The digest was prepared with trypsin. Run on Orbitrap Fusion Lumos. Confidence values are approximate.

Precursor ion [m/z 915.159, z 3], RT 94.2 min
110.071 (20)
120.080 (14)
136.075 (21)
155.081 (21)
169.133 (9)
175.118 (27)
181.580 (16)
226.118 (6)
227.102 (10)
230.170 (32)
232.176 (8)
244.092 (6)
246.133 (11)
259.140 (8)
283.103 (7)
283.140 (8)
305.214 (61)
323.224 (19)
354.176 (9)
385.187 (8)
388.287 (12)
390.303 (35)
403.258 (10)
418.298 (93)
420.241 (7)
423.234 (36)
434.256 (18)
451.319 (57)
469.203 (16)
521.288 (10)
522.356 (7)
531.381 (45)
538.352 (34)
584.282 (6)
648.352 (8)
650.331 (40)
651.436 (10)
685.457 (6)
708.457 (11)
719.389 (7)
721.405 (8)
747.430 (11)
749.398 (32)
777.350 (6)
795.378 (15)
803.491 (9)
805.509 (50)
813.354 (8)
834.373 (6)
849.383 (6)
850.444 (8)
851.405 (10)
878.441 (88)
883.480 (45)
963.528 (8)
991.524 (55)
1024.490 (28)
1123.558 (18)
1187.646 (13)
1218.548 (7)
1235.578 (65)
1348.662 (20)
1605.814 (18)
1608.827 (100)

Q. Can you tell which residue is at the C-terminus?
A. K, that is, lysine.

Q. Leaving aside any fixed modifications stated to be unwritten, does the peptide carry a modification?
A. Yes, the peptide is modified: a TMTpro tag on the N-terminus and a TMTpro tag on K22.

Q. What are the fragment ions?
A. {"451.32": "y1 +K[TMTpro]", "538.35": "y2 +S", "651.44": "y3 +L", "708.46": "y4 +G", "805.51": "y5 +P", "403.26": "y5^2+", "434.26": "b1 +[TMTpro]-E", "521.29": "b2 +S", "650.33": "b3 +E", "749.40": "b4 +V", "878.44": "b5 +E", "991.52": "b6 +L", "1187.65": "b8 +PV", "721.41": "a4", "850.44": "a5", "963.53": "a6", "226.12": "internal PGA", "244.09": "internal GAD", "283.14": "internal PGAG", "354.18": "internal PGAGA", "469.20": "internal PGAGAD", "305.21": "intact tag"}

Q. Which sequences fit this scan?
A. [TMTpro]-ESEVELPVPGAGADGPEPGLSK[TMTpro] [firm, 99%]

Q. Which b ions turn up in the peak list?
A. b1, b2, b3, b4, b5, b6 and b8.

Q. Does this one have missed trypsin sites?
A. No.

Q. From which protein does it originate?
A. RNA binding protein fox-1 homolog 2 (Rbfox2, Q8BP71), residues 26 to 47.

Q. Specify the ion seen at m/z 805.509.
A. Ion: y5. m/z: 805.509. Corresponds to the last 5 residues (PGLSK), charge 1+.